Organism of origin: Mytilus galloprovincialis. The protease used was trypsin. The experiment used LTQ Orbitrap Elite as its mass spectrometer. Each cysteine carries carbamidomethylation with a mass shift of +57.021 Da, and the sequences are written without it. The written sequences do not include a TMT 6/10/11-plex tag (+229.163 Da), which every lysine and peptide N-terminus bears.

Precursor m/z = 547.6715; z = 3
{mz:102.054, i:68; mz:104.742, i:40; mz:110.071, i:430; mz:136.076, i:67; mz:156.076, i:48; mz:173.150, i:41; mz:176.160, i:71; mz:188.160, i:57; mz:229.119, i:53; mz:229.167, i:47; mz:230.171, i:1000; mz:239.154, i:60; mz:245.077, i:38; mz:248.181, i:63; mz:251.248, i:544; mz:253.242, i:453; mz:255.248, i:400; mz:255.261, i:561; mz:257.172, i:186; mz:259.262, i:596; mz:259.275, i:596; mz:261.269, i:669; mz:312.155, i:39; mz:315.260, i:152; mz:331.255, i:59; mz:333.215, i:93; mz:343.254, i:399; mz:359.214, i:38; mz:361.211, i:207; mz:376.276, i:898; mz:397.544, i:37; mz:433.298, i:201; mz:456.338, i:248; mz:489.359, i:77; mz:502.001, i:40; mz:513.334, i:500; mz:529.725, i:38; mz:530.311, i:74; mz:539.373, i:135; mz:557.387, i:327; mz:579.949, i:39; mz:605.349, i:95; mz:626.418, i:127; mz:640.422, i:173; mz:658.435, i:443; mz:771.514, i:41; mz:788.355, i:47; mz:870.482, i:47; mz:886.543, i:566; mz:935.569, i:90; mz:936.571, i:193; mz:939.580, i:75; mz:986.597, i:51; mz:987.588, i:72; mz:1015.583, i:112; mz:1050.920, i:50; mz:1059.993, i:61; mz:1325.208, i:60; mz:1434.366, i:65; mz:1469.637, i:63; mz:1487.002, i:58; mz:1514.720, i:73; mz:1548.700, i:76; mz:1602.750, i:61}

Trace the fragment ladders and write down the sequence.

Charge 3+ and m/z 547.6715 put the neutral mass of the precursor at 1639.993 Da.

Starting from water plus a proton (19.018), the y series reads from the C-terminus:
y1 376.276: +357.258 = K(+229.16)
y2 513.334: +137.058 = H
y3 626.418: +113.084 = L/I
y5 870.482: +244.064 = maybe D + E; order not shown
From the end of the y ladder to the whole peptide (MH+): 770.52 = residues not identified by this step

From a start of one proton (1.007), the b ions read from the N-terminal end:
b1 343.254: +342.247 = L/I with the terminal +229.16
b2 456.338: +113.084 = L/I
b3 557.387: +101.049 = T
b4 658.435: +101.048 = T
b5 771.514: +113.079 = L/I
b6 886.543: +115.029 = D
b7 1015.583: +129.040 = E
MH+ less water exceeds the last b ion by 607.41, corresponding to residues not identified by this step

Peptide matched to the spectrum: LLTTLDELHK, computed mass 1639.991 Da. The steps do not tell L from I, so the letters chosen there are not shown by the ladders.

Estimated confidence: confident, 99%
Identified fragments: 102.05 is imm. E | 110.07 is imm. H | 230.17 is whole tag | 257.17 is y2++ | 315.26 is a1 | 343.25 is b1 | 376.28 is y1 | 456.34 is b2 | 513.33 is y2 | 539.37 is b3-H2O | 557.39 is b3 | 626.42 is y3 | 640.42 is b4-H2O | 658.44 is b4 | 771.51 is b5 | 870.48 is y5 | 886.54 is b6 | 987.59 is a7 | 1015.58 is b7